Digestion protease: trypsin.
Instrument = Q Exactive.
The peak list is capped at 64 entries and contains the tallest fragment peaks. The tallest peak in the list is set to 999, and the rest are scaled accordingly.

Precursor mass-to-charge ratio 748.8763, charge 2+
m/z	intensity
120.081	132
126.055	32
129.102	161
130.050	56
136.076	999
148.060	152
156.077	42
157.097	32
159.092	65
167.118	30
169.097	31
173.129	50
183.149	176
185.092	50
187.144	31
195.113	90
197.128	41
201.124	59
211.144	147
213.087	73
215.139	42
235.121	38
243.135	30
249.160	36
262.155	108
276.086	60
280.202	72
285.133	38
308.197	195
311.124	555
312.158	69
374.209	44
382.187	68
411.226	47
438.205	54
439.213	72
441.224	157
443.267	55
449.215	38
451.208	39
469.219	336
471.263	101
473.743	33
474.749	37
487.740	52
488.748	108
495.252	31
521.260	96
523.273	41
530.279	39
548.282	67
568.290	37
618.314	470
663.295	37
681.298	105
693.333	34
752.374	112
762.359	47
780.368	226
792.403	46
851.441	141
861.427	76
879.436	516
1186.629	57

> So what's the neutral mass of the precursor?
It is 1495.738 Da, since (m/z − 1.00728) × 2 gives that value.

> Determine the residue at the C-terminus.
E = glutamate.

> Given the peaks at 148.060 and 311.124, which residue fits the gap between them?
The match is tyrosine (Y): gap 163.064, residue mass 163.063.

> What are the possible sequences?
SPFHPDVVPPIYE
Certainty: secure
Next best: none

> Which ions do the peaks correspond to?
120.081 (immonium F) | 130.050 (y1-H2O) | 136.076 (immonium Y) | 148.060 (y1) | 157.097 (a2) | 167.118 (PP-CO internal) | 183.149 (PI-CO internal) | 185.092 (b2) | 195.113 (PP internal) | 197.128 (VP internal) | 211.144 (PI internal) | 213.087 (PD internal) | 235.121 (HP internal) | 285.133 (FH internal) | 308.197 (PPI internal) | 311.124 (y2) | 312.158 (PDV internal) | 374.209 (PIY internal) | 382.187 (PFH internal) | 411.226 (PDVV internal) | 441.224 (a4) | 449.215 (HPDV internal) | 451.208 (b4-H2O) | 469.219 (b4) | 471.263 (PPIY internal) | 488.748 (b9++) | 521.260 (y4) | 618.314 (y5) | 663.295 (b6-H2O) | 681.298 (b6) | 693.333 (PFHPDV internal) | 752.374 (a7) | 762.359 (b7-H2O) | 780.368 (b7) | 851.441 (a8) | 861.427 (b8-H2O) | 879.436 (b8) | 1186.629 (b11)

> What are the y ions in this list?
y1, y2, y4 and y5.

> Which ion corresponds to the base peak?
m/z 136.076 is immonium Y: the immonium ion of tyrosine.